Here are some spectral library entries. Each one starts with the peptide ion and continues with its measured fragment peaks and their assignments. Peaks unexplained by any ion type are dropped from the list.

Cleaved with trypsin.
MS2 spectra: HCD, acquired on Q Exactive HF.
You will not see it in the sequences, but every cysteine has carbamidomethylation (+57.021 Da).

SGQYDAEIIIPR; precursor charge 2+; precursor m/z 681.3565
101.071|60 = imm Q
136.076|19 = imm Y
145.061|19 = b2
175.119|32 = y1
272.171|100 = y2
273.120|68 = b3
385.257|34 = y3
498.340|38 = y4
611.422|53 = y5
740.470|20 = y6
811.504|40 = y7
926.528|78 = y8
1089.594|62 = y9
Conf.: near certain, 99%